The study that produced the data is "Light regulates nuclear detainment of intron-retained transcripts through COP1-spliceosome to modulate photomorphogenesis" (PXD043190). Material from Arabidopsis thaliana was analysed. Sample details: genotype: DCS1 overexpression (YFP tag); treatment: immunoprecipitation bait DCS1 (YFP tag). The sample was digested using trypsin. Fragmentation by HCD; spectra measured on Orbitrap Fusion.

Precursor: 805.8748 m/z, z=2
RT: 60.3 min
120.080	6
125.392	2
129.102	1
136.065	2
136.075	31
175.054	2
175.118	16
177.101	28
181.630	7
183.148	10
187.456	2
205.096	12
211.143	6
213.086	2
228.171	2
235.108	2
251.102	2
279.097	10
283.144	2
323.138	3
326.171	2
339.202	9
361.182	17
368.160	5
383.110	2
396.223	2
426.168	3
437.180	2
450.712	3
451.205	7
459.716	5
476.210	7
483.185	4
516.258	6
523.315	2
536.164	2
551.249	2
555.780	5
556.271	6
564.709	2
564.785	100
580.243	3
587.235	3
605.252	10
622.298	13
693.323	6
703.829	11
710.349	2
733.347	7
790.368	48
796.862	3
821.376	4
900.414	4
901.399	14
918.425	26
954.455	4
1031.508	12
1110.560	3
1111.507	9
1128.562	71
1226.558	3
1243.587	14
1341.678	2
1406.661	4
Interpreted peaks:
- 120.080: immonium F
- 136.075: immonium Y
- 175.118: y1
- 177.101: a2
- 183.148: internal PL-CO
- 205.096: b2
- 211.143: internal PL
- 213.086: internal DP
- 251.102: internal YD-CO
- 279.097: internal YD
- 326.171: internal DPL
- 339.202: internal PLQ
- 361.182: y3
- 368.160: b3
- 396.223: internal PLQG
- 426.168: internal FYD
- 450.712: y8-H2O^2+
- 451.205: y8-NH3^2+
- 459.716: y8^2+
- 476.210: y4
- 483.185: b4
- 516.258: y9^2+
- 555.780: y10-H2O^2+
- 556.271: y10-NH3^2+
- 564.785: y10^2+
- 580.243: b5
- 587.235: y5-H2O
- 605.252: y5
- 622.298: y11^2+
- 693.323: b6
- 703.829: y12^2+
- 733.347: y6
- 790.368: y7
- 796.862: prec-H2O^2+
- 821.376: b7
- 900.414: y8-H2O
- 901.399: y8-NH3
- 918.425: y8
- 1031.508: y9
- 1110.560: y10-H2O
- 1128.562: y10
- 1226.558: y11-NH3
- 1243.587: y11
- 1406.661: y12
Proposed peptides:
  GFYDPLQGKEDADR (0.99)
Mods: none
Molecular formula: C70H103N19O25
Intensity explained: 91%
Backbone bonds with an ion: 11 of 13
Measured neutral mass: 1609.735 Da
Order taken from the database: G1-F2, A12-D13